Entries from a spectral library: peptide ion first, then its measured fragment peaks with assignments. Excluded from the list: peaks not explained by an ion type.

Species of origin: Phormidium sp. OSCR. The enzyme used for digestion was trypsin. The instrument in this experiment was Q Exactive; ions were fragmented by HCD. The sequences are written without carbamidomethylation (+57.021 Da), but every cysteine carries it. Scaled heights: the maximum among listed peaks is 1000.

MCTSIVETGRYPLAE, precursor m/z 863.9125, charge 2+
<peaks>
133.042  47 (imm C(cam))
136.075  289 (imm Y)
148.060  48 (y1)
183.149  135 (int PL-CO)
211.144  188 (int PL)
262.086  55 (int CT)
264.083  55 (a2)
282.181  147 (int PLA)
292.078  393 (b2)
393.125  164 (b3)
429.232  225 (y4)
462.146  197 (b4-H2O)
462.204  56 (int CTSI)
575.223  48 (b5-H2O)
592.303  45 (y5)
593.244  50 (b5)
805.422  277 (y7)
888.465  48 (y8-H2O)
906.466  360 (y8)
1017.490  61 (y9-H2O)
1035.506  545 (y9)
1134.576  1000 (y10)
1247.659  150 (y11)
1270.590  72 (a11)
1298.592  176 (b11)
1334.700  173 (y12)
1435.740  330 (y13)
1508.741  51 (b13)
</peaks>
Est. probability: 0.99

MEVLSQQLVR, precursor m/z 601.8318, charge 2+
<peaks>
84.045  141 (imm E-H2O)
86.097  1000 (imm L/I)
101.071  156 (imm Q)
102.055  90 (imm E)
104.053  141 (imm M)
112.087  59 (imm R-NH3)
158.092  93 (y1-NH3)
175.119  502 (y1)
233.095  214 (a2)
261.090  481 (b2)
341.218  186 (int QLV)
360.159  176 (b3)
643.385  64 (y5)
730.420  283 (y6)
843.504  248 (y7)
942.572  178 (y8)
</peaks>
Est. probability: 0.99

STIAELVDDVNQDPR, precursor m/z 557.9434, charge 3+
<peaks>
158.092  37 (y1-NH3)
161.092  51 (a2)
171.076  41 (b2-H2O)
175.119  288 (y1)
189.087  90 (b2)
255.145  46 (y2-NH3)
272.171  1000 (y2)
284.161  108 (b3-H2O)
314.171  238 (int IAE)
330.130  55 (int VDD)
427.257  62 (int IAEL)
484.242  52 (b5-H2O)
502.251  45 (b5)
515.255  58 (y4)
597.329  51 (b6-H2O)
612.274  49 (y5-NH3)
615.333  44 (b6)
629.300  214 (y5)
728.365  48 (y6)
843.397  40 (y7)
958.420  86 (y8)
</peaks>
Est. probability: 0.99